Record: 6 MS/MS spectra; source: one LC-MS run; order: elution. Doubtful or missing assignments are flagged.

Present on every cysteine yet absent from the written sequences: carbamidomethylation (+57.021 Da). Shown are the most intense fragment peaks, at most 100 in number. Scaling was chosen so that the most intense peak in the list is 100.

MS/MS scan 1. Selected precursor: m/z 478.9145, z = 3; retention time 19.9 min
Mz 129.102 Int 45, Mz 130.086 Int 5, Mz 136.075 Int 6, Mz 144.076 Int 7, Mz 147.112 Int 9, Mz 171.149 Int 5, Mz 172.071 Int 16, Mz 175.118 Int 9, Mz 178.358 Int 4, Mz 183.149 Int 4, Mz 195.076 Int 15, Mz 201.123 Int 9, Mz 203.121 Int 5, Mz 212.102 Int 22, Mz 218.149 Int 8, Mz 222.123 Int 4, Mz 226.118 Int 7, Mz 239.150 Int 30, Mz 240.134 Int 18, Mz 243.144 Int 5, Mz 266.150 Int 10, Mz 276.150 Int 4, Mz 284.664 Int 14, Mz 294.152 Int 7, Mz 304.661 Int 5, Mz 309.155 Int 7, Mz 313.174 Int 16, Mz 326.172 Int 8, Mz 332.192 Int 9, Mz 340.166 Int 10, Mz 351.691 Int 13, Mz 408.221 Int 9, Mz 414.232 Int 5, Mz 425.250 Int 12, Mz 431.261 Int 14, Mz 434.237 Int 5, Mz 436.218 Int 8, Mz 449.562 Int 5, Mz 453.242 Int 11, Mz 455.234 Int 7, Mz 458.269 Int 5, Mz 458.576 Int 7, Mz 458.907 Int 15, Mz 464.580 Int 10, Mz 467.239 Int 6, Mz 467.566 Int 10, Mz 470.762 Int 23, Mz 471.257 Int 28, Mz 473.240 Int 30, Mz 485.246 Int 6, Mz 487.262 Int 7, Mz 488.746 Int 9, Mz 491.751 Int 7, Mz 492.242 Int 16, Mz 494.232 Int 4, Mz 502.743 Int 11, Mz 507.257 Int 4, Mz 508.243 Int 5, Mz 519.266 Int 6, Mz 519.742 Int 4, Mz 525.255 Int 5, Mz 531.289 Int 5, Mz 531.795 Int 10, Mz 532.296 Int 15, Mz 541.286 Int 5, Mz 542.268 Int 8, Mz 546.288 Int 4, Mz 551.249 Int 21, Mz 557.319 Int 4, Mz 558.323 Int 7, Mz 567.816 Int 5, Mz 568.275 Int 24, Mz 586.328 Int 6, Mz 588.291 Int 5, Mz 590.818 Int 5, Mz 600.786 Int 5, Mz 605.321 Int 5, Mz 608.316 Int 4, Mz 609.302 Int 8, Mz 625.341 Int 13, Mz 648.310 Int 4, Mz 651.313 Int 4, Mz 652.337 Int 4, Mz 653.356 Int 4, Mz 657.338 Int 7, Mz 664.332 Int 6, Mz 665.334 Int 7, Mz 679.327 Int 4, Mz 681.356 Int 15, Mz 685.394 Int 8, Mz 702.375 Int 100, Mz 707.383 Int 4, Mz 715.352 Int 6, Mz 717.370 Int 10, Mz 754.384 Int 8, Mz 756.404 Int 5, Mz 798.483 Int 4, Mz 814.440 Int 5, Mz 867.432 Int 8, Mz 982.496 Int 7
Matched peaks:
129.10: y1-18
130.09: y1-17
147.11: y1
340.17: b6^2
467.24: b4-18
473.24: precursor-17^3
485.25: b4
519.74: b9^2
542.27: b5
609.30: y11-18^2
657.34: y5
679.33: b6
756.40: y6
Top candidate: (carb)-RGLDGHVMEHLK (30%)
Neutral mass: 1433.722 Da

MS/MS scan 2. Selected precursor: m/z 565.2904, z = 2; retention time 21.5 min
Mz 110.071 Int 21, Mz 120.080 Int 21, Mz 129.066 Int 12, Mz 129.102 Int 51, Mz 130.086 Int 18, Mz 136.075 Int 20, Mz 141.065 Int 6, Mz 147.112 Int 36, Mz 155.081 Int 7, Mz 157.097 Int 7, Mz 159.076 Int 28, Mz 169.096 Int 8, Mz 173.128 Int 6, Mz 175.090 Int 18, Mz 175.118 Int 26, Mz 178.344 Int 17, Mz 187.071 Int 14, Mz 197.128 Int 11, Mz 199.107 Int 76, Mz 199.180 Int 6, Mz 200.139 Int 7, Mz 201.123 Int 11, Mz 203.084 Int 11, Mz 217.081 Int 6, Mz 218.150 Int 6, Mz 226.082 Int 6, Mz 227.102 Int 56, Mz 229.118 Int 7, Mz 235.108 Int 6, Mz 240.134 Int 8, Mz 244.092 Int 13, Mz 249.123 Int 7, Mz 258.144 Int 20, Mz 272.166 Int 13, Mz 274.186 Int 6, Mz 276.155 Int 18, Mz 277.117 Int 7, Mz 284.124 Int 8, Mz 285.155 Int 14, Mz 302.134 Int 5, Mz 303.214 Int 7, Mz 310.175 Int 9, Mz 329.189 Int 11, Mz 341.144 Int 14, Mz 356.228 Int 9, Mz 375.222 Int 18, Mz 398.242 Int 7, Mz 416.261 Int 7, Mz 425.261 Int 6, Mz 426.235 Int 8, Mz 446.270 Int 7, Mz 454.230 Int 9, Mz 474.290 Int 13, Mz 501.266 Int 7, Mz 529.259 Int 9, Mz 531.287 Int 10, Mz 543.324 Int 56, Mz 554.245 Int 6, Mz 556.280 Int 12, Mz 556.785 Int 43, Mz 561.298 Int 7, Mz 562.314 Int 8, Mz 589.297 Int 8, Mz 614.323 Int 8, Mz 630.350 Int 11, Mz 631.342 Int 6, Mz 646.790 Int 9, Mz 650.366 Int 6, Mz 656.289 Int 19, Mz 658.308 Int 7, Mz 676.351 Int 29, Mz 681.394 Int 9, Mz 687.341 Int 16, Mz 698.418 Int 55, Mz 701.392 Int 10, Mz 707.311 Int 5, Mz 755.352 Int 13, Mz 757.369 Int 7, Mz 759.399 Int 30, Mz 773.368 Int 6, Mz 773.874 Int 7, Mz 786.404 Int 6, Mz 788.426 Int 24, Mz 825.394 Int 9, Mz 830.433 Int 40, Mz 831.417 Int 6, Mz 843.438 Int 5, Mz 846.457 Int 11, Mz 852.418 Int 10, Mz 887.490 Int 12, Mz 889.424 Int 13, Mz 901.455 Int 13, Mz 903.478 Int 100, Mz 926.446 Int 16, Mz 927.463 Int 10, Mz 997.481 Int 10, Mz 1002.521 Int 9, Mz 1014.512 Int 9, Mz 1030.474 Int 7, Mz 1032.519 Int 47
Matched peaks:
129.10: y1-18
130.09: y1-17
147.11: y1
199.11: a2
226.08: int. EGG-18
227.10: b2
244.09: int. EGG
258.14: y2-18
276.16: y2
284.12: b3
302.13: int. SDV
341.14: b4
375.22: y3
426.24: a5
454.23: b5
474.29: y4
556.28: precursor-18^2
656.29: b7
676.35: y6
755.35: b8
846.46: y8
903.48: y9
1014.51: y10-18
1032.52: y10
Top candidate: PEGGISDVVEK (99%)
Mass error: -0.0 ppm
Bonds covered: 9 of 10
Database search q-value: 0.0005
Neutral mass: 1128.566 Da

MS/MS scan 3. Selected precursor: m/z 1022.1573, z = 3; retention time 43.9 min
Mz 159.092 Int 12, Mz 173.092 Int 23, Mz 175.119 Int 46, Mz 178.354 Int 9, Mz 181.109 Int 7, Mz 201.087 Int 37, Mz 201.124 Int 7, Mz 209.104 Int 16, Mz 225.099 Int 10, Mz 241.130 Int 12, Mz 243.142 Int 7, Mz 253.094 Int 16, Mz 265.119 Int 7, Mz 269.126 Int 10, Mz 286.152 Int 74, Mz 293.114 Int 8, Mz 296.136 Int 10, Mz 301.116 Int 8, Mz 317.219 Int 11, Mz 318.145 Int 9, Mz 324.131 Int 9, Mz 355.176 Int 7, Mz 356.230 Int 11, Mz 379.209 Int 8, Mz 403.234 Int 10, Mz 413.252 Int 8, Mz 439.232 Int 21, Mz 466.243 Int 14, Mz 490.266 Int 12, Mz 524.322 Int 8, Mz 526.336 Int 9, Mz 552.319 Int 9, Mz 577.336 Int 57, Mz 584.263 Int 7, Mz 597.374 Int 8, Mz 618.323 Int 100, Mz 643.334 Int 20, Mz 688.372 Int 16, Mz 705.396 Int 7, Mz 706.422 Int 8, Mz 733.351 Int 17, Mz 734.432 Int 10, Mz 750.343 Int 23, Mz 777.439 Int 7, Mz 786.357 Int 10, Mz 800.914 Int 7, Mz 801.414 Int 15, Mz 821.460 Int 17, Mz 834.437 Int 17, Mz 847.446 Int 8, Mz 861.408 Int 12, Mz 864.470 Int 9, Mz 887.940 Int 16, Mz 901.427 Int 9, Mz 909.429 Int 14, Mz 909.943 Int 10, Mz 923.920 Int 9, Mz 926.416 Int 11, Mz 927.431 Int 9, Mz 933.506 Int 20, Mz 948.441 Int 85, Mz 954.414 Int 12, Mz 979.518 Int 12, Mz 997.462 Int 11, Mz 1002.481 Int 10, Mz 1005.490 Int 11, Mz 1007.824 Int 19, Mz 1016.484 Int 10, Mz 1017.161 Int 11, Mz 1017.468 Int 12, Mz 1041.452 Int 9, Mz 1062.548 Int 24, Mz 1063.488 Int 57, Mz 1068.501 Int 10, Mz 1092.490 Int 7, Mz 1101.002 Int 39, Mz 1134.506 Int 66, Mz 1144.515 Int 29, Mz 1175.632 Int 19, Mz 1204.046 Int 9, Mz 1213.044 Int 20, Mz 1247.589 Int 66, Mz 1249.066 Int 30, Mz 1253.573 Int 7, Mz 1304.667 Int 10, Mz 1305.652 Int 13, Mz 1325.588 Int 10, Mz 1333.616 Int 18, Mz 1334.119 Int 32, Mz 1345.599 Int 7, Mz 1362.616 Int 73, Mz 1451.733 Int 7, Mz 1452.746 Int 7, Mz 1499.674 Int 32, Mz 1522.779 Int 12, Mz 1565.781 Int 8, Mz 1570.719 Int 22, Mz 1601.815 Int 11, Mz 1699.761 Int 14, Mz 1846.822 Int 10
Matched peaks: -
Top candidate: unidentified
Neutral mass: 3063.450 Da

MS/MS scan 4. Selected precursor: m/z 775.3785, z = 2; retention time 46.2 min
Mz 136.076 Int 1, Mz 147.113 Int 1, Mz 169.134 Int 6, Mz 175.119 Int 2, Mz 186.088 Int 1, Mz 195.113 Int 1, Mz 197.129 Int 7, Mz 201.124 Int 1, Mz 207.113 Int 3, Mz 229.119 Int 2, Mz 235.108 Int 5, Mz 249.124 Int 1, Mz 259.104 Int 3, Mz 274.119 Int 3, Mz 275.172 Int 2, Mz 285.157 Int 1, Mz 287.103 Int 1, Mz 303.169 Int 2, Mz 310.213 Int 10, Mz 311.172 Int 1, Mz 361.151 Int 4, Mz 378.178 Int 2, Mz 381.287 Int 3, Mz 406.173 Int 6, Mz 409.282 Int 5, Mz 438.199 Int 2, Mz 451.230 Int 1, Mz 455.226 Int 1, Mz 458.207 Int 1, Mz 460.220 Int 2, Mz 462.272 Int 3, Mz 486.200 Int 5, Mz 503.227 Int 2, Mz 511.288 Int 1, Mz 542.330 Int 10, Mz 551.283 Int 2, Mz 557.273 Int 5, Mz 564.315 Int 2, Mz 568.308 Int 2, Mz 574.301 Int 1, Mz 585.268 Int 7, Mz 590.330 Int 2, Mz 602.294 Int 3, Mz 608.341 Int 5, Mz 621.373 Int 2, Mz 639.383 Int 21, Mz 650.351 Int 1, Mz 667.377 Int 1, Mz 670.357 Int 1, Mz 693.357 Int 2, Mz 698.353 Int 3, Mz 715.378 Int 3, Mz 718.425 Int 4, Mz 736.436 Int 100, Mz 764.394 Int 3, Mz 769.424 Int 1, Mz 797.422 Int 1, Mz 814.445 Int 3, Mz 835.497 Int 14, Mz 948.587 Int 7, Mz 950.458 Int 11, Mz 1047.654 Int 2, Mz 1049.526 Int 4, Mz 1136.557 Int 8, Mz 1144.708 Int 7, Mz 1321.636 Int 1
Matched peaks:
175.12: y1
201.12: a2
229.12: b2
451.23: y3
564.32: y4
693.36: y5
764.39: y6
950.46: y8
1049.53: y9
1136.56: y10
1321.64: y12
Top candidate: LDGQSVDAAELFER (90%)
Mass error: +0.3 ppm
Bonds covered: 9 of 13
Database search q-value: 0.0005
Neutral mass: 1548.742 Da

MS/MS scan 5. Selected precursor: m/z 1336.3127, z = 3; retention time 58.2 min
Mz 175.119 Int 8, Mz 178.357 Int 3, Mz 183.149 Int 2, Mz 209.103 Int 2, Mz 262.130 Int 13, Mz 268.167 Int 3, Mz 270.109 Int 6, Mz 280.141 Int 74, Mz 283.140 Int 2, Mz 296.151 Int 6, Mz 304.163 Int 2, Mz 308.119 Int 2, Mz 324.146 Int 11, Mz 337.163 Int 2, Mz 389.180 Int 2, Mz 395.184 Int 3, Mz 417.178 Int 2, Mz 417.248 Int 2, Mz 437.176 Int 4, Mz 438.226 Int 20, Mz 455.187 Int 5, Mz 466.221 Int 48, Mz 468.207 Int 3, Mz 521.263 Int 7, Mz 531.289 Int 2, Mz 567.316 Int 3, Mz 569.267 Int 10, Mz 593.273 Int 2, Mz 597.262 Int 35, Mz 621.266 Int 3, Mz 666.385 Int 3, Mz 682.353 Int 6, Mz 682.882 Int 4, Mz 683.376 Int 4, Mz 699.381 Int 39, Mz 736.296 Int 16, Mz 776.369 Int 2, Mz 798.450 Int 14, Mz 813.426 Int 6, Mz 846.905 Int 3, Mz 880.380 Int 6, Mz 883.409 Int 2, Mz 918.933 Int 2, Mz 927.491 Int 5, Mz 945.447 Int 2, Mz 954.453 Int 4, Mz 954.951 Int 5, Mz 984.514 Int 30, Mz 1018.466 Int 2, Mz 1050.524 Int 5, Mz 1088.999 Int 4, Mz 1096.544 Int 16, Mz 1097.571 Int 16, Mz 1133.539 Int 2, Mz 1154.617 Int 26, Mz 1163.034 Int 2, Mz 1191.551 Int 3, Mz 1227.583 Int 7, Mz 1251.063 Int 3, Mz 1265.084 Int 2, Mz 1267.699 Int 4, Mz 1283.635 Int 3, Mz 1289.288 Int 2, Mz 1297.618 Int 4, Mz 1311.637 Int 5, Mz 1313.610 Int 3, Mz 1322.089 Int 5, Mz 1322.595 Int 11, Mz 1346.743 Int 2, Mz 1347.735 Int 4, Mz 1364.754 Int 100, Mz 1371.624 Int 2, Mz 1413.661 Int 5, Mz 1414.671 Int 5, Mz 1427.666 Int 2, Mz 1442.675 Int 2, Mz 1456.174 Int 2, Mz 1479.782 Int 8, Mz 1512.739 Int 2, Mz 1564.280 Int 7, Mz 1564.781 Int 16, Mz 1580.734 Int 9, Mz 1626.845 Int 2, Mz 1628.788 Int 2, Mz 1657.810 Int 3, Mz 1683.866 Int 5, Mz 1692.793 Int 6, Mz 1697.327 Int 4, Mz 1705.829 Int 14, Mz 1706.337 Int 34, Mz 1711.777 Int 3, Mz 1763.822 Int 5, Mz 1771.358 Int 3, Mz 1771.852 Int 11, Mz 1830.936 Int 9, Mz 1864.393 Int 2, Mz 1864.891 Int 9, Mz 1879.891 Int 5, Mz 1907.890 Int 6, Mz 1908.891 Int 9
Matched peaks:
175.12: y1
209.10: int. AH
262.13: b3-18
268.17: int. PLG
270.11: int. PGD
280.14: b3
283.14: int. PAN
296.15: int. HW-28
304.16: y2
324.15: int. HW
395.18: int. AHW
417.18: int. PGDF
417.25: y3
438.23: a4
455.19: int. HWM
466.22: b4
531.29: y4
567.32: int. PLGLGE
569.27: a5
597.26: b5
621.27: int. PGDFGF
682.35: y6-17
682.88: y13^2
699.38: y6
798.45: y7
846.91: b15^2
880.38: b8
918.93: b17^2
927.49: y8
945.45: b18-18^2
954.45: b18^2
954.95: b18^2 isotope
984.51: y9
1050.52: y20^2
1089.00: b21^2
1133.54: b10
1154.62: y11
1267.70: y12
1322.09: b25^2
1322.60: b25^2 isotope
1346.74: y13-18
1347.74: y13-17
1364.75: y13
1479.78: y14
1564.28: y30^2
1564.78: y30^2 isotope
1626.85: y15
1628.79: y31^2
1683.87: y16
1692.79: b15
1697.33: y33-17^2
1705.83: y33^2
1706.34: y33^2 isotope
1771.36: y34^2
1771.85: y34^2 isotope
1830.94: y17
1864.39: y35^2
1879.89: a18
1907.89: b18
1908.89: b18 isotope
Top candidate: AAHWMPGEPRPAYLDGSAPGDFGFDPLGLGEVPANLER (99%)
Mass error: +1.4 ppm
Bonds covered: 24 of 37
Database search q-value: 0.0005
Neutral mass: 4005.916 Da

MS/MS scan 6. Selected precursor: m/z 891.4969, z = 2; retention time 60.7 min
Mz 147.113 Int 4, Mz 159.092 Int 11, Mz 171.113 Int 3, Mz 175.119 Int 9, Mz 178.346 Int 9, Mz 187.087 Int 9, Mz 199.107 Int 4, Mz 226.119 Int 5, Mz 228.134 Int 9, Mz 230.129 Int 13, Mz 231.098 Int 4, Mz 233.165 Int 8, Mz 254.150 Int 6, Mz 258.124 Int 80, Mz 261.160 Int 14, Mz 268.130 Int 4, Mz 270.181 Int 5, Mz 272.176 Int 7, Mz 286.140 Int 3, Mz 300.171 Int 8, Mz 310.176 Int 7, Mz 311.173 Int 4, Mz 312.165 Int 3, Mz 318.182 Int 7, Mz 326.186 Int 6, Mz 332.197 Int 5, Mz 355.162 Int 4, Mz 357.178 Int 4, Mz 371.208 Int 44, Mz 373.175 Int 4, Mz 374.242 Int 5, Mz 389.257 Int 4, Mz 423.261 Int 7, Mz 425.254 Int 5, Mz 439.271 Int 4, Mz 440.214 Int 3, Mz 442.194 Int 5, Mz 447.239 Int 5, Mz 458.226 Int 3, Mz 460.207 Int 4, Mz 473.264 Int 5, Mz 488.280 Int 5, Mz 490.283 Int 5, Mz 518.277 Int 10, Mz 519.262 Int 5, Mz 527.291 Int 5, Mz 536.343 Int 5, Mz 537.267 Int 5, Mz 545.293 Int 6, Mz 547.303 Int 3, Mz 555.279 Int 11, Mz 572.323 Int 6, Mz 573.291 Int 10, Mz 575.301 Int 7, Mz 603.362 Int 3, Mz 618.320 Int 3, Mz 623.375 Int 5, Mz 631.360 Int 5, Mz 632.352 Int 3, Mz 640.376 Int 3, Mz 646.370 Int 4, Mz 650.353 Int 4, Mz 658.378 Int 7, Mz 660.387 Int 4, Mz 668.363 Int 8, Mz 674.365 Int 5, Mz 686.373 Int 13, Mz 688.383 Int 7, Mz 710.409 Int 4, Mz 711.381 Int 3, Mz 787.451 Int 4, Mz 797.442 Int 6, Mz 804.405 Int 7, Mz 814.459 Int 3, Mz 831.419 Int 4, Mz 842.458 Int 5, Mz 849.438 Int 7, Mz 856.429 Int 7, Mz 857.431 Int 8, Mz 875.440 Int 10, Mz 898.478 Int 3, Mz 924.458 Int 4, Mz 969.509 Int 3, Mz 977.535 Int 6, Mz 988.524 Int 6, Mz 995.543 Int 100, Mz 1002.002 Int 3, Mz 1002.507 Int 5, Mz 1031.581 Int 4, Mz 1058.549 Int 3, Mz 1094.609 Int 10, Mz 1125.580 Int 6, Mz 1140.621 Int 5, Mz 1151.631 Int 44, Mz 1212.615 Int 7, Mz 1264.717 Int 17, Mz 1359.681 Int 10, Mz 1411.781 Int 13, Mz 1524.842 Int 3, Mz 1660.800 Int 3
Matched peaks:
147.11: y1
159.09: imm W
171.11: int. LG
199.11: int. PT
230.13: a2
233.17: int. LF-28
254.15: int. GVP
258.12: b2
261.16: int. LF
268.13: int. PTS-18
270.18: int. LGV
272.18: int. WL-28
286.14: int. PTS
300.17: int. WL
310.18: y2
318.18: int. FLG
371.21: b3
373.18: int. PTSS
374.24: int. LFL
423.26: y3
447.24: int. WLF
460.21: int. PTSSS
490.28: a4
518.28: b4
536.34: y4
573.29: int. PTSSSL
603.36: a5
623.38: y5
631.36: b5
660.39: a6
688.38: b6
710.41: y6
787.45: b7
797.44: y7
977.54: y9-18
995.54: y9
1094.61: y10
1151.63: y11
1264.72: y12
1411.78: y13
Top candidate: AWLFLGVPTSSSLLYK (99%)
Mass error: +1.6 ppm
Bonds covered: 13 of 15
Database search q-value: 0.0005
Neutral mass: 1780.979 Da

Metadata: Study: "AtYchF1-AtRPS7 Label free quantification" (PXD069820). The sample is from Arabidopsis thaliana. Total protein from 11-day-old whole seedlings, chloroform-methanol precipitation, urea lysis, DTT/iodoacetamide, overnight tryptic digestion, C18 desalting; label-free LC-MS/MS on an Orbitrap Fusion Lumos. Enzyme: trypsin. For these measurements the instrument was Orbitrap Fusion Lumos and fragmentation was done by HCD.